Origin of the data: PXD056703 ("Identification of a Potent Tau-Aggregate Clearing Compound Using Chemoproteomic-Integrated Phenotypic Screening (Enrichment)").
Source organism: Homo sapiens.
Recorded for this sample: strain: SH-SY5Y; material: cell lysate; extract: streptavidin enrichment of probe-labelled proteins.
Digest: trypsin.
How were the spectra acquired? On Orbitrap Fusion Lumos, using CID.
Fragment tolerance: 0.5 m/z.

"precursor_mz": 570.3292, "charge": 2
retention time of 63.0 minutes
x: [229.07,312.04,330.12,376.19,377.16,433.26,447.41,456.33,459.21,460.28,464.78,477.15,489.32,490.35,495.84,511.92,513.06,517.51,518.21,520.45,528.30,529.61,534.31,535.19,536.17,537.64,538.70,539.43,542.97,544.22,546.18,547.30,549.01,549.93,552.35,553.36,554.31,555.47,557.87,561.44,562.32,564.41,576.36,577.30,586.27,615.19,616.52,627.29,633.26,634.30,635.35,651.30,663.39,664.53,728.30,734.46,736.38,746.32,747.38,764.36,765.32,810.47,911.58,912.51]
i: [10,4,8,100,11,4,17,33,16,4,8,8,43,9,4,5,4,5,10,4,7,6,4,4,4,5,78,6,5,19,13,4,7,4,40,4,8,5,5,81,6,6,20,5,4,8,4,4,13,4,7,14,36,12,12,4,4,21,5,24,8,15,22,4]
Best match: VETFSSLK[TMT6plex] (very strong)
Elemental formula: C49[13C]4H87N10[15N]O16 | Mass error: +0.1 ppm | Share of listed intensity explained: 65% | Cleavages seen: 6 of 7 | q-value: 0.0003 | Source protein: Zinc finger C3HC-type protein 1 (ZC3HC1, Q86WB0) | Location: 82-89 | Residues whose order the peaks leave open: V1-E2
Identified fragments:
376.19: y1
489.32: y2
576.36: y3
663.39: y4
810.47: y5
911.58: y6
456.33: y6++
229.07: b2
330.12: b3
477.15: b4
651.30: b6
764.36: b7
447.41: y6-H2O++
312.04: b3-H2O
459.21: b4-H2O
546.18: b5-H2O
633.26: b6-H2O
746.32: b7-H2O
736.38: a7
561.44: parent-H2O++
377.16: y1 M+1
460.28: b4-H2O M+1
490.35: y2 M+1
547.30: b5-H2O M+1
577.30: y3 M+1
634.30: b6-H2O M+1
664.53: y4 M+1
747.38: b7-H2O M+1
765.32: b7 M+1
912.51: y6 M+1